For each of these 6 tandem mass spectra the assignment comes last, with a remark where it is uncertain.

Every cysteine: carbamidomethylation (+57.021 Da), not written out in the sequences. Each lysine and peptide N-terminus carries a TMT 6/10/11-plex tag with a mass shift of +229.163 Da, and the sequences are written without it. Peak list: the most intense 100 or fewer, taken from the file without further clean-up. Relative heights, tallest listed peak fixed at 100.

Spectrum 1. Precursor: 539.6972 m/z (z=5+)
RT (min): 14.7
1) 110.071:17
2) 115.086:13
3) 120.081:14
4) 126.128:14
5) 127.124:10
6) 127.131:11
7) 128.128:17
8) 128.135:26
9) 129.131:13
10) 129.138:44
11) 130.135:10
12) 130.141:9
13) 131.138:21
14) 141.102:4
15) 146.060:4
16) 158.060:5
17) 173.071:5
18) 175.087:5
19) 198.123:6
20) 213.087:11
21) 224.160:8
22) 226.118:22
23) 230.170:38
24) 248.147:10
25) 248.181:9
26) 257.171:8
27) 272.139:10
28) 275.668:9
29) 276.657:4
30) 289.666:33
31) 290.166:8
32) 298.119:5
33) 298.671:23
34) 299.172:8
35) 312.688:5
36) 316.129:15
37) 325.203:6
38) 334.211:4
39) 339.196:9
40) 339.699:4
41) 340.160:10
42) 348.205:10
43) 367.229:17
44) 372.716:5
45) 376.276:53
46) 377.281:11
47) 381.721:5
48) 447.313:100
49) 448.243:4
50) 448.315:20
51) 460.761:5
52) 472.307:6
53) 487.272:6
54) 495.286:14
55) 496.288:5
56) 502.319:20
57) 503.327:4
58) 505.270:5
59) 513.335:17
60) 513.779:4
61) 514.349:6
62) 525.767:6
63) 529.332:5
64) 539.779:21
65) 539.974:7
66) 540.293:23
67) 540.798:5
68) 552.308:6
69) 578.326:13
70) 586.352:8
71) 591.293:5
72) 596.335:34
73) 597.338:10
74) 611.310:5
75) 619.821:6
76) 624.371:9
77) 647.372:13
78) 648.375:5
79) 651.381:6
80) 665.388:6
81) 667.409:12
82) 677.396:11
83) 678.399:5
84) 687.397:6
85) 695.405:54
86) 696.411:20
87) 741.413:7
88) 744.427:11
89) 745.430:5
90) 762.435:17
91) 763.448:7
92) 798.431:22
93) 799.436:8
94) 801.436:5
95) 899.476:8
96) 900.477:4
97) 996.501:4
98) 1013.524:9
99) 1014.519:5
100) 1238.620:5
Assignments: 376.276 = y1 +K, 447.313 = y2 +A, 224.160 = y2++, 665.388 = y3 +W(diox), 762.435 = y4 +P, 381.721 = y4++, 367.229 = b1 +H, 495.286 = b2 +Q, 248.147 = b2++, 596.335 = b3 +T, 298.671 = b3++, 695.405 = b4 +V, 348.205 = b4++, 460.761 = b6++ +PQ, 647.372 = y3-H2O, 744.427 = y4-H2O, 578.326 = b3-H2O, 289.666 = b3-H2O++, 677.396 = b4-H2O, 339.196 = b4-H2O++, 667.409 = a4, 198.123 = internal PQ-CO, 213.087 = internal PD, 226.118 = internal PQ, 316.129 = internal PW(diox), 340.160 = internal PQN, 472.307 = internal KN, 529.332 = internal GKN, 586.352 = internal GGKN, 110.071 = imm H, 230.170 = tag ion, 126.128 = tag reporter, 127.124 = tag reporter, 127.131 = tag reporter, 128.128 = tag reporter, 128.135 = tag reporter, 129.131 = tag reporter, 129.138 = tag reporter, 130.135 = tag reporter, 130.141 = tag reporter, 131.138 = tag reporter, 290.166 = b3-H2O++ 13C, 299.172 = b3++ 13C, 339.699 = b4-H2O++ 13C, 377.281 = y1 13C, 448.315 = y2 13C, 496.288 = b2 13C, 597.338 = b3 13C, 648.375 = y3-H2O 13C, 678.399 = b4-H2O 13C, 696.411 = b4 13C, 745.430 = y4-H2O 13C
Proposed peptides:
1) HQTVPQNTGGKNPDPW(diox)AK 0.90
Error: +0.1 ppm
Explained intensity: 70%
Precursor neutral mass: 2693.450 Da

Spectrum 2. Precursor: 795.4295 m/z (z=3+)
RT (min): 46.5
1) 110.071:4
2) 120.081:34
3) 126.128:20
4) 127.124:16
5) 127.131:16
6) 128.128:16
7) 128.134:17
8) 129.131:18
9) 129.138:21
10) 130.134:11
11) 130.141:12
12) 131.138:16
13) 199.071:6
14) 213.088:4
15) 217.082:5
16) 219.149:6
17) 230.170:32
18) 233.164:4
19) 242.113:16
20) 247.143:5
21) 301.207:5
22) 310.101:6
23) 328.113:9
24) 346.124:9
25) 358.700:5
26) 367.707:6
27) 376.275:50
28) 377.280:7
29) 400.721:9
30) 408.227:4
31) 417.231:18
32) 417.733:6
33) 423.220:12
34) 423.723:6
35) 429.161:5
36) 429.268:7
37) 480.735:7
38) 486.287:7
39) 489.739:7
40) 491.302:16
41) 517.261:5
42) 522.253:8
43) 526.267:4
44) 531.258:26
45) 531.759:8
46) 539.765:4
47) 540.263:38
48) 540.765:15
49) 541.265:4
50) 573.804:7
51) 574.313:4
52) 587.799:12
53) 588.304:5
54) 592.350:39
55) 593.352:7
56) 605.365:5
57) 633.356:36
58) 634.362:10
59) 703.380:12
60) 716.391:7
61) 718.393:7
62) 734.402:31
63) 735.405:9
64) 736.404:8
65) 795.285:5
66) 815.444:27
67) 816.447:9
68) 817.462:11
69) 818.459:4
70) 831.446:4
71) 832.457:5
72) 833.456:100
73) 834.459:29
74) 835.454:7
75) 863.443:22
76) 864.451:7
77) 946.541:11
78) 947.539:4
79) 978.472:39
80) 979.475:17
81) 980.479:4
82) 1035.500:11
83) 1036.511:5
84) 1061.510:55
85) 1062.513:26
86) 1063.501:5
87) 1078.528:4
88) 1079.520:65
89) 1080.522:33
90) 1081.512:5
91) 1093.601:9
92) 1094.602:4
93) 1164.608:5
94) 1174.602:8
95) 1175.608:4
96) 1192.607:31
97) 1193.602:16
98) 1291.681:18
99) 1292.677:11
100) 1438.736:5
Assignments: 376.275 = y1 +K, 491.302 = y2 +D, 592.350 = y3 +T, 833.456 = y5 +P(ox)Q, 417.231 = y5++, 946.541 = y6 +L, 1093.601 = y7 +F, 301.207 = b1 +A, 429.268 = b2 +Q, 486.287 = b3 +G, 633.356 = b4 +F, 734.402 = b5 +T, 863.443 = b6 +E, 978.472 = b7 +D, 1079.520 = b8 +T, 1192.607 = b9 +I, 1291.681 = b10 +V, 1438.736 = b11 +F, 703.380 = y4-NH3, 815.444 = y5-H2O, 408.227 = y5-H2O++, 716.391 = b5-H2O, 1061.510 = b8-H2O, 1174.602 = b9-H2O, 605.365 = a4, 835.454 = a6, 1164.608 = a9, 199.071 = internal DT-H2O, 217.082 = internal DT, 219.149 = internal VF-CO, 242.113 = internal P(ox)Q, 247.143 = internal VF, 328.113 = internal TED-H2O, 346.124 = internal TED, 120.081 = imm F, 230.170 = tag ion, 126.128 = tag reporter, 127.124 = tag reporter, 127.131 = tag reporter, 128.128 = tag reporter, 128.134 = tag reporter, 129.131 = tag reporter, 129.138 = tag reporter, 130.134 = tag reporter, 130.141 = tag reporter, 131.138 = tag reporter, 377.280 = y1 13C, 417.733 = y5++ 13C, 593.352 = y3 13C, 634.362 = b4 13C, 735.405 = b5 13C, 736.404 = b5 13C2, 816.447 = y5-H2O 13C, 834.459 = y5 13C, 864.451 = b6 13C, 947.539 = y6 13C, 979.475 = b7 13C, 980.479 = b7 13C2, 1062.513 = b8-H2O 13C, 1080.522 = b8 13C, 1094.602 = y7 13C, 1175.608 = b9-H2O 13C, 1193.602 = b9 13C, 1292.677 = b10 13C
Proposed peptides:
1) AQGFTEDTIVFLP(ox)QTDK 0.75
Precursor neutral mass: 2383.267 Da

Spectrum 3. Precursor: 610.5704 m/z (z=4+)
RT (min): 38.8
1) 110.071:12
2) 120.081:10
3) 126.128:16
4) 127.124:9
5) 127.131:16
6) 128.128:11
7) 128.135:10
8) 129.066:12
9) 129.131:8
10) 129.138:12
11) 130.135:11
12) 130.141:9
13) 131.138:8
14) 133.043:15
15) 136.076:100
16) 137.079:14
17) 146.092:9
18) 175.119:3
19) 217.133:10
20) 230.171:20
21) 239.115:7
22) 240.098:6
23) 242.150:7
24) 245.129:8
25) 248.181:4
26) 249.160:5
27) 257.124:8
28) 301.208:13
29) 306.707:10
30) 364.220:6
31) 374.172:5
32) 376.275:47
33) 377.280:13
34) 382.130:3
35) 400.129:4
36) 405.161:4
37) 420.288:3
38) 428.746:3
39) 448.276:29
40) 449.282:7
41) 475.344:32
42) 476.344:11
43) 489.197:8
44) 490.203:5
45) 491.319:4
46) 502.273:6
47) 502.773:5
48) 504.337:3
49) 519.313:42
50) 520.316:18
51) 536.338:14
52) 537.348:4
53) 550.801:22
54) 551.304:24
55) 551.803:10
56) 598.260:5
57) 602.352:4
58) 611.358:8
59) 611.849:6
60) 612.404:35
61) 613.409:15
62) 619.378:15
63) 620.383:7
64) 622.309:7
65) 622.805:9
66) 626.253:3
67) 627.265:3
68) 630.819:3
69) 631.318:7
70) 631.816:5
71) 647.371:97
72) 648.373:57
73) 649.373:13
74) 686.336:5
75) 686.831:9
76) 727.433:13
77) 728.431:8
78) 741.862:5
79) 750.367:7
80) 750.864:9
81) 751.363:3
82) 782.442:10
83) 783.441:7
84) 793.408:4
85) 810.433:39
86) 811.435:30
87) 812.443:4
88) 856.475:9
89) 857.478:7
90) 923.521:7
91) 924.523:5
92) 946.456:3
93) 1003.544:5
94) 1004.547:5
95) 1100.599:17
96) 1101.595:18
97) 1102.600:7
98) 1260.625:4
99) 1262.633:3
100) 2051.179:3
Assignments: 376.275 = y1 +K, 475.344 = y2 +V, 612.404 = y3 +H, 306.707 = y3++, 727.433 = y4 +D, 364.220 = y4++, 856.475 = y5 +E, 428.746 = y5++, 1003.544 = y6 +F, 502.273 = y6++, 1100.599 = y7 +P, 550.801 = y7++, 1260.625 = y8 +C, 630.819 = y8++, 301.208 = b1 +A, 448.276 = b2 +F, 519.313 = b3 +A, 647.371 = b4 +Q, 810.433 = b5 +Y, 923.521 = b6 +L, 622.309 = y8-NH3++, 686.336 = y9-NH3++, 750.367 = y10-NH3++, 793.408 = b5-NH3, 420.288 = a2, 491.319 = a3, 619.378 = a4, 782.442 = a5, 217.133 = internal PF-CO, 242.150 = internal LQ, 245.129 = internal PF, 257.124 = internal QQ, 374.172 = internal PFE, 405.161 = internal CPF, 489.197 = internal PFED, 626.253 = internal PFEDH, 110.071 = imm H, 120.081 = imm F, 133.043 = imm C(cam), 136.076 = imm Y, 230.171 = tag ion, 126.128 = tag reporter, 127.124 = tag reporter, 127.131 = tag reporter, 128.128 = tag reporter, 128.135 = tag reporter, 129.131 = tag reporter, 129.138 = tag reporter, 130.135 = tag reporter, 130.141 = tag reporter, 131.138 = tag reporter, 137.079 = imm Y 13C, 377.280 = y1 13C, 449.282 = b2 13C, 476.344 = y2 13C, 490.203 = internal PFED 13C, 502.773 = y6++ 13C, 520.316 = b3 13C, 551.304 = y7++ 13C, 551.803 = y7++ 13C2, 613.409 = y3 13C, 620.383 = a4 13C, 648.373 = b4 13C, 649.373 = b4 13C2, 728.431 = y4 13C, 750.864 = y10-NH3++ 13C, 751.363 = y10-NH3++ 13C2, 783.441 = a5 13C, 811.435 = b5 13C, 812.443 = b5 13C2, 857.478 = y5 13C, 924.523 = b6 13C, 1004.547 = y6 13C, 1101.595 = y7 13C, 1102.600 = y7 13C2
Proposed peptides:
1) AFAQYLQQCPFEDHVK 0.99
Error: +2.7 ppm
Explained intensity: 89%
Precursor neutral mass: 2438.252 Da

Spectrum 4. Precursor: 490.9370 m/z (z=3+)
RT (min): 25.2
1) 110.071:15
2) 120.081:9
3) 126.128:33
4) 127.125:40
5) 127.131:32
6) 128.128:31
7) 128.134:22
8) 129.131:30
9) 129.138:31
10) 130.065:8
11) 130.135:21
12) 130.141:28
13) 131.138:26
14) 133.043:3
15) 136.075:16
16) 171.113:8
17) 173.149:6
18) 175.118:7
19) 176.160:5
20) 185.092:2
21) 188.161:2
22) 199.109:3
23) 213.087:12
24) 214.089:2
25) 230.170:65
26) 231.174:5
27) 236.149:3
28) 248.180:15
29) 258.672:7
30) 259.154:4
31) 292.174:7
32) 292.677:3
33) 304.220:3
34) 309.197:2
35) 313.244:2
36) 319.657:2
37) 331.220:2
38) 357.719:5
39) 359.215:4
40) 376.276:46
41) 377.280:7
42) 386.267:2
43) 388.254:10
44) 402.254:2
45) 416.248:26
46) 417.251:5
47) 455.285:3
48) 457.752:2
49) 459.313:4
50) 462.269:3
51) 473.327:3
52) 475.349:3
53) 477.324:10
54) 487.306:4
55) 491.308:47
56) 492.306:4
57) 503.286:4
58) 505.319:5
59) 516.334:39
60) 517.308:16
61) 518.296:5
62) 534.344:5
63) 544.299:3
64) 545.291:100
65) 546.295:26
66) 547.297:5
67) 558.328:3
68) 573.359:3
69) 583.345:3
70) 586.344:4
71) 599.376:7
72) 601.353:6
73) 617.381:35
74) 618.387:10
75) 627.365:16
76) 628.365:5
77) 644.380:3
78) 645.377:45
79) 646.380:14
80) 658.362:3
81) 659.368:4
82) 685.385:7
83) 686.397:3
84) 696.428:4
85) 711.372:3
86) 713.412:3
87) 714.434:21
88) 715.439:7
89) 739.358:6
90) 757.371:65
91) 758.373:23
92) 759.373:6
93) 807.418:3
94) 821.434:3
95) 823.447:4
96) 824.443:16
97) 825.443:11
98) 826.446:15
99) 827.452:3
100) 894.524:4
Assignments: nothing assigned
Proposed peptides: no reliable match
Precursor neutral mass: 1469.789 Da

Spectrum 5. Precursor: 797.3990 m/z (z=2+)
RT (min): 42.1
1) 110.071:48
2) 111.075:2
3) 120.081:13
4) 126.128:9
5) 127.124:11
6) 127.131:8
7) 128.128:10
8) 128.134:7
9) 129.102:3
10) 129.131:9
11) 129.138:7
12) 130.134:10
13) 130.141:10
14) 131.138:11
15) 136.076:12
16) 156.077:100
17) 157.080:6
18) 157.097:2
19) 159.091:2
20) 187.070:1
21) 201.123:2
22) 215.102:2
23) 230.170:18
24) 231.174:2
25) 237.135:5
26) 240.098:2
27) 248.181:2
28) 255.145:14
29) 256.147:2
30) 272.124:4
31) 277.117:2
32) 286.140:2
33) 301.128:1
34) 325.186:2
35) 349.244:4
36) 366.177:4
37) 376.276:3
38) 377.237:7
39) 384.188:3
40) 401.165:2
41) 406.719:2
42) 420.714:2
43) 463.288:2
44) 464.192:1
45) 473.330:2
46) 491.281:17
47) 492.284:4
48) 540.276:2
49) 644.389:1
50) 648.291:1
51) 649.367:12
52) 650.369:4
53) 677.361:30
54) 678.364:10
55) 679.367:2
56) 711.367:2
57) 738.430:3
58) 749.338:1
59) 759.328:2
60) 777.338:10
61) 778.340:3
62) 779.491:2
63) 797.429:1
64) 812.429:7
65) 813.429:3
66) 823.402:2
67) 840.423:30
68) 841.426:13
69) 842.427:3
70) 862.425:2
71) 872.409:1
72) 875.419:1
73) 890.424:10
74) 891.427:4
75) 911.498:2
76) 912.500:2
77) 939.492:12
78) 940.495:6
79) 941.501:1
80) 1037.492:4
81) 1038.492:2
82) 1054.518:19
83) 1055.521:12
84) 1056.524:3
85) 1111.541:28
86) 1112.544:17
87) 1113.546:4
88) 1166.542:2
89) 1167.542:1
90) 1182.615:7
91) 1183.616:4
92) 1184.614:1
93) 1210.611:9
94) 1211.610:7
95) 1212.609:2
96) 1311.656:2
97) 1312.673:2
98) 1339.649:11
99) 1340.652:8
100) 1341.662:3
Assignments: 156.077 = y1 +H, 255.145 = y2 +V, 384.188 = y3 +E, 540.276 = y5 +GV, 377.237 = b1 +F, 491.281 = b2 +N, 677.361 = b3 +W, 840.423 = b4 +Y, 939.492 = b5 +V, 1054.518 = b6 +D, 1111.541 = b7 +G, 1210.611 = b8 +V, 1339.649 = b9 +E, 237.135 = y2-H2O, 366.177 = y3-H2O, 823.402 = b4-NH3, 1037.492 = b6-NH3, 349.244 = a1, 463.288 = a2, 649.367 = a3, 812.429 = a4, 911.498 = a5, 1182.615 = a8, 1311.656 = a9, 129.102 = internal GV-CO, 157.097 = internal GV, 215.102 = internal VD, 272.124 = internal VDG, 286.140 = internal GVE, 301.128 = internal NW, 401.165 = internal DGVE, 464.192 = internal NWY, 110.071 = imm H, 120.081 = imm F, 136.076 = imm Y, 159.091 = imm W, 230.170 = tag ion, 126.128 = tag reporter, 127.124 = tag reporter, 127.131 = tag reporter, 128.128 = tag reporter, 128.134 = tag reporter, 129.131 = tag reporter, 129.138 = tag reporter, 130.134 = tag reporter, 130.141 = tag reporter, 131.138 = tag reporter, 111.075 = imm H 13C, 157.080 = y1 13C, 231.174 = tag ion 13C, 256.147 = y2 13C, 492.284 = b2 13C, 650.369 = a3 13C, 678.364 = b3 13C, 679.367 = b3 13C2, 813.429 = a4 13C, 841.426 = b4 13C, 842.427 = b4 13C2, 912.500 = a5 13C, 940.495 = b5 13C, 941.501 = b5 13C2, 1038.492 = b6-NH3 13C, 1055.521 = b6 13C, 1056.524 = b6 13C2, 1112.544 = b7 13C, 1113.546 = b7 13C2, 1183.616 = a8 13C, 1184.614 = a8 13C2, 1211.610 = b8 13C, 1212.609 = b8 13C2, 1340.652 = b9 13C, 1341.662 = b9 13C2
Proposed peptides:
1) FNWYVDGVEVH 0.99
Error: +0.5 ppm
Explained intensity: 90%
Precursor neutral mass: 1592.783 Da

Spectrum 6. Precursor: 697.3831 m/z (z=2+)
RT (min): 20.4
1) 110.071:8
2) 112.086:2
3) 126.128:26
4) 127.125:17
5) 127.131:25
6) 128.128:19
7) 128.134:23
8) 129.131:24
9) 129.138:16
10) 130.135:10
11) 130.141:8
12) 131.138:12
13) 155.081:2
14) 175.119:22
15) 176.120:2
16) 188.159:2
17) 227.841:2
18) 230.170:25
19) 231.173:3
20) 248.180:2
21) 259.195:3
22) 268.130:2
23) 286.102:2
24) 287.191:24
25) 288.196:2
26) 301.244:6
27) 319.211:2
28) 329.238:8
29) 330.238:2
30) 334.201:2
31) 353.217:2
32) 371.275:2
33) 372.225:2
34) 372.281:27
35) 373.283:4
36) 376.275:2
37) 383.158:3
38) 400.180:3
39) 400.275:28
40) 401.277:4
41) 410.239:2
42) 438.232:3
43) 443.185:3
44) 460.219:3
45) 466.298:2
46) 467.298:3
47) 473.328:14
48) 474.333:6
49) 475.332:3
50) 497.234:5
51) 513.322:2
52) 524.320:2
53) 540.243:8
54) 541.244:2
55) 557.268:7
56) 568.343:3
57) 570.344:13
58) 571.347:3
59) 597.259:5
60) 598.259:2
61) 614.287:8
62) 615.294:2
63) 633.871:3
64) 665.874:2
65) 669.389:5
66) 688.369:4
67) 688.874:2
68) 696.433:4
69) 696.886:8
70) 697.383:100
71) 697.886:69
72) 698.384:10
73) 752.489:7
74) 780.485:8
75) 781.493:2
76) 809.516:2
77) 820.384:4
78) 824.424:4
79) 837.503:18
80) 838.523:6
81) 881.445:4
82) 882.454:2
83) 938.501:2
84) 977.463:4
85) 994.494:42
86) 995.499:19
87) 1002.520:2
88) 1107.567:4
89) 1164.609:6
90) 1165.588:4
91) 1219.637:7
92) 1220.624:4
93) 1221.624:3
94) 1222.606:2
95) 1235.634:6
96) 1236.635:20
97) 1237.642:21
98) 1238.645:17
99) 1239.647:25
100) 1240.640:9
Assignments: 175.119 = y1 +R, 460.219 = y4 +P(ox)GD, 557.268 = y5 +P, 614.287 = y6 +G, 824.424 = y8 +PL, 881.445 = y9 +G, 994.494 = y10 +P(ox), 287.191 = b1 +G, 400.275 = b2 +L, 513.322 = b3 +P(ox), 570.344 = b4 +G, 780.485 = b6 +PL, 837.503 = b7 +G, 443.185 = y4-NH3, 540.243 = y5-NH3, 597.259 = y6-NH3, 977.463 = y10-NH3, 259.195 = a1, 372.281 = a2, 752.489 = a6, 697.383 = precursor++, 155.081 = internal GP, 268.130 = internal P(ox)GP, 286.102 = internal P(ox)GD, 383.158 = internal PP(ox)GD, 438.232 = internal P(ox)GPLG, 112.086 = imm R-NH3, 230.170 = tag ion, 126.128 = tag reporter, 127.125 = tag reporter, 127.131 = tag reporter, 128.128 = tag reporter, 128.134 = tag reporter, 129.131 = tag reporter, 129.138 = tag reporter, 130.135 = tag reporter, 130.141 = tag reporter, 131.138 = tag reporter, 176.120 = y1 13C, 231.173 = tag ion 13C, 288.196 = b1 13C, 373.283 = a2 13C, 401.277 = b2 13C, 541.244 = y5-NH3 13C, 571.347 = b4 13C, 598.259 = y6-NH3 13C, 615.294 = y6 13C, 697.886 = precursor++ 13C, 698.384 = precursor++ 13C2, 781.493 = b6 13C, 882.454 = y9 13C, 995.499 = y10 13C
Proposed peptides:
1) GLP(ox)GPLGPP(ox)GDR 0.75
Precursor neutral mass: 1392.752 Da

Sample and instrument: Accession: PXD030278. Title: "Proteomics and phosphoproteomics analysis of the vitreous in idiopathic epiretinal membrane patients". The biological source of the sample is Homo sapiens. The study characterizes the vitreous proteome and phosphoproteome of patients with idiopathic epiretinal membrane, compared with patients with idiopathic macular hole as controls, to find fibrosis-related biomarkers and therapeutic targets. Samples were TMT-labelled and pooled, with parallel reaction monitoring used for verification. The protease used was trypsin. Setup: Orbitrap Exploris 480, HCD.